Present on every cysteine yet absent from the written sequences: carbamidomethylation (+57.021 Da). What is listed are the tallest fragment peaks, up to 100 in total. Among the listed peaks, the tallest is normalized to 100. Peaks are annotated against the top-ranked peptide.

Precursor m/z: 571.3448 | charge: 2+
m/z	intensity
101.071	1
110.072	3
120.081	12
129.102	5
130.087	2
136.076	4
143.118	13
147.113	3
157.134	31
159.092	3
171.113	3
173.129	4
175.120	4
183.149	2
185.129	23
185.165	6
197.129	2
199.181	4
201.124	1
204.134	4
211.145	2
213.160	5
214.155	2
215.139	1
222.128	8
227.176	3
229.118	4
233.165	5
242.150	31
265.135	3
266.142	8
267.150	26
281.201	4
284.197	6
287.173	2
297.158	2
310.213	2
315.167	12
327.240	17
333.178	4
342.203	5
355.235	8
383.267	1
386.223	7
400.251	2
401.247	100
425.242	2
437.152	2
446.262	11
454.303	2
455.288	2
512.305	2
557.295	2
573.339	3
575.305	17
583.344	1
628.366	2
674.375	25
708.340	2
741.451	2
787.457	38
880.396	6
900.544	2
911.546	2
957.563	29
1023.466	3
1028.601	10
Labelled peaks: 129.102 -> y1-H2O | 130.087 -> y1-NH3 | 143.118 -> int GI-CO | 147.113 -> y1 | 157.134 -> a2 | 171.113 -> int GI | 185.129 -> b2 | 185.165 -> int LV-CO | 199.181 -> int IL-CO | 201.124 -> int VE-CO | 204.134 -> y2 | 213.160 -> int LV | 214.155 -> a3 | 227.176 -> int IL | 229.118 -> int VE | 242.150 -> b3 | 284.197 -> int GIL | 315.167 -> y3-H2O | 327.240 -> a4 | 333.178 -> y3 | 342.203 -> int LVE | 355.235 -> b4 | 383.267 -> int GILV | 446.262 -> y4 | 455.288 -> int ILVE | 557.295 -> y5-H2O | 575.305 -> y5 | 674.375 -> y6 | 787.457 -> y7 | 900.544 -> y8 | 957.563 -> y9 | 1028.601 -> y10
Candidate peptides:
- LAGILVELT(fo)GK (probable, 90%)
Modifications: formylation on T9
Molecular formula: C52H92N12O16
Monoisotopic mass: 1140.6754 Da
Error: -0.3 ppm
Cleavages seen: 10 of 10
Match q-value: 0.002
Measured neutral mass: 1140.675 Da

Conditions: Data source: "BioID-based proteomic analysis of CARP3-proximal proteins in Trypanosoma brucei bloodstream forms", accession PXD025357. Material from Trypanosoma brucei was analysed. The proteins underwent trypsin digestion. The peptides were measured on Q Exactive. Charge deconvolution was applied to those fragments whose charge was readable.